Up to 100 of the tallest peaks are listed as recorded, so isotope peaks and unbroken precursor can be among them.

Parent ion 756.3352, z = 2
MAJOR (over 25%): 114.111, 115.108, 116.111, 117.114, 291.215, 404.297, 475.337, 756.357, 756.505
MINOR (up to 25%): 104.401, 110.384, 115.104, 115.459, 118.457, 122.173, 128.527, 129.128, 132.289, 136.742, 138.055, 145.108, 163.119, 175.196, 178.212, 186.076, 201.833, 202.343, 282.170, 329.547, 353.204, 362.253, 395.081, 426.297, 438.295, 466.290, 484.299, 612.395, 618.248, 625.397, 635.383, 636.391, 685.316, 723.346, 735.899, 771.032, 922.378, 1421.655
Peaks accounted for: y1 (291.215); y2 (362.253); y5 (723.346); b4 (618.248); tag ion (145.108); reporter ion (114.111); reporter ion (115.104); reporter ion (115.108); reporter ion (116.111); reporter ion (117.114)
Putative peptide: [+144.1021]-DNEDGNSNC[+57.0215]AK[+144.1021]
Confidence in the match: very likely, 90%
Modified residues: an iTRAQ 4-plex tag on the N-terminus, carbamidomethylation on C9 and an iTRAQ 4-plex tag on K11 | Calculated mass: 1510.6562 Da | Precursor mass error: -0.2 ppm | Stretches of unproven order: D1-D4, G5-N6, S7-C9

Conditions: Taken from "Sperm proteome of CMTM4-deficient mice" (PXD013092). Sample origin: Mus musculus. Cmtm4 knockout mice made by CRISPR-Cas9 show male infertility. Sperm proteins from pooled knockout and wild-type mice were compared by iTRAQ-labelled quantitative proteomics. Sample conditions: material: sperm; itraq mix: Cmtm4 knockout and wild type. Protein cleavage by trypsin. The spectra were recorded on Q Exactive.